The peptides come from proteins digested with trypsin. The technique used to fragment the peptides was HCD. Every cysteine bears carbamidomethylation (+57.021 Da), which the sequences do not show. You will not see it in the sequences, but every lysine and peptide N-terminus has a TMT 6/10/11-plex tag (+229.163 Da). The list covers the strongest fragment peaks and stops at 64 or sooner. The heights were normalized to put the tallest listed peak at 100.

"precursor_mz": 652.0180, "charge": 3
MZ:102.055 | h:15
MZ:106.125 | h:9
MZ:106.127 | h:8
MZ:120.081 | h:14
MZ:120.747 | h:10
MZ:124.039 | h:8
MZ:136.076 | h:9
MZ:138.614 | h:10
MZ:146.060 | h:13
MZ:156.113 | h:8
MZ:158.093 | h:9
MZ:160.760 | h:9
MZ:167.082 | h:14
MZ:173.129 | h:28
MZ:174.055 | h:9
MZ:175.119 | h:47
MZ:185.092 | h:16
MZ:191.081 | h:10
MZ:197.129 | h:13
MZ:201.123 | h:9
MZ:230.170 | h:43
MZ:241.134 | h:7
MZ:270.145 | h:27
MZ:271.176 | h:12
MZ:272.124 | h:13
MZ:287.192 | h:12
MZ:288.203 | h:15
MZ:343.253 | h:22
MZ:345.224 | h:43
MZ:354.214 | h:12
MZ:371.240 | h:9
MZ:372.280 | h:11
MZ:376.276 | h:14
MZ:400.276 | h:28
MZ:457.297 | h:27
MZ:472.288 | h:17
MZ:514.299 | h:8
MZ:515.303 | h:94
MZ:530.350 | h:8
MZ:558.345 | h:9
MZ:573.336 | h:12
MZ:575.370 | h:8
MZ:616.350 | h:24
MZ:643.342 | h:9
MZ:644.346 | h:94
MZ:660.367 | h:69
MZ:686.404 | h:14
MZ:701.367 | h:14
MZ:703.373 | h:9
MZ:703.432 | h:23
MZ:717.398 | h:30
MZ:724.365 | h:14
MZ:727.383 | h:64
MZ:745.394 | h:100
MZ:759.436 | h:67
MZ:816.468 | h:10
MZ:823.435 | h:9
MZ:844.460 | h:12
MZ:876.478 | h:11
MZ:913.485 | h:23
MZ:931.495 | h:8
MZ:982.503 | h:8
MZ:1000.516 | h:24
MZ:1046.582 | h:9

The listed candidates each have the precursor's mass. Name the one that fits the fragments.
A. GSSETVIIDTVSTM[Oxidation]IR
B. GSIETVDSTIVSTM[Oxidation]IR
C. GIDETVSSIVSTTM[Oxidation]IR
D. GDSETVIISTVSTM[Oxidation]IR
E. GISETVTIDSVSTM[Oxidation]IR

Option C. Matched b and y fragment ions: 4 for A, 7 for B, 11 for C, 5 for D and 7 for E.

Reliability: 99%
Fragment assignments:
102.06	imm. E
158.09	y1-NH3
173.13	int. TV-CO
175.12	y1
201.12	int. TV
230.17	whole tag
271.18	y2-NH3
287.19	b1
288.20	y2
371.24	y3-CH4SO
372.28	a2
400.28	b2
472.29	y4-CH4SO
515.30	b3
573.34	y5-CH4SO
616.35	a4
644.35	b4
660.37	y6-CH4SO
717.40	a5
724.37	y6
727.38	b5-H2O
745.39	b5
759.44	y7-CH4SO
816.47	a6
823.44	y7
844.46	b6
913.49	b7-H2O
931.50	b7
1000.52	b8-H2O
1046.58	y10-CH4SO